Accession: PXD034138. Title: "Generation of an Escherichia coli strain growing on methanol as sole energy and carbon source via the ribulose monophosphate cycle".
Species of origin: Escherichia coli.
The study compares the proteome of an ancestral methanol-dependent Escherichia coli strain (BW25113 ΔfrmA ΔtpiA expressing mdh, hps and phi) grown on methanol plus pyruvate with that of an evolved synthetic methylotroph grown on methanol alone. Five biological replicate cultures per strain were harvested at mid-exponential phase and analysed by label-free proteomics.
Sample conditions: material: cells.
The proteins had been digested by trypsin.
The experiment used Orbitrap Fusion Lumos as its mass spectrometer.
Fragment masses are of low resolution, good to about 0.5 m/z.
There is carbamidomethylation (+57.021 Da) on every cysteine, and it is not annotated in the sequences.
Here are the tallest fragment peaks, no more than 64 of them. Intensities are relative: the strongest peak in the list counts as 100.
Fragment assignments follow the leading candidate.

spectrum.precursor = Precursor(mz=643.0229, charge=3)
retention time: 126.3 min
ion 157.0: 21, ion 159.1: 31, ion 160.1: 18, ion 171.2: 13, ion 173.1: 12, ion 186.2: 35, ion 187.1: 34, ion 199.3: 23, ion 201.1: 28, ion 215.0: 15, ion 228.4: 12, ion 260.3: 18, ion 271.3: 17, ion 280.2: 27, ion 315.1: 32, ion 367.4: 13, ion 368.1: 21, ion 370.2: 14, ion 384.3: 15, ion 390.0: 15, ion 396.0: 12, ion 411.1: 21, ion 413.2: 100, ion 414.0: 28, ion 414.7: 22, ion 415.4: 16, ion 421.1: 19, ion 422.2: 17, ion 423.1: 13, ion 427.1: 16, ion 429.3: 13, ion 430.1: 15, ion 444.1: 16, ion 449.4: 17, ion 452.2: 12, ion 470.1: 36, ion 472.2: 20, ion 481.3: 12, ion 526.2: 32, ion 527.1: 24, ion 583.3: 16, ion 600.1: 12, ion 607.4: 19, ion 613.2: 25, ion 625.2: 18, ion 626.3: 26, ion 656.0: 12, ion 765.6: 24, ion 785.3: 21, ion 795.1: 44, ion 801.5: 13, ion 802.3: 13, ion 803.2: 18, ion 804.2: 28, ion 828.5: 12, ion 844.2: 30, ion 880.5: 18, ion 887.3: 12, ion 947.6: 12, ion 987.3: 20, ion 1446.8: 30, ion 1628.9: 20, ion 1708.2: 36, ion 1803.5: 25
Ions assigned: 171.2 is b3++, 803.2 is b7+, 987.3 is b9+, 828.5 is b14++, 199.3 is a2+
Possible peptides:
* LLNDTDMAIIDKRRPR [55%]
Measured neutral mass: 1926.047 Da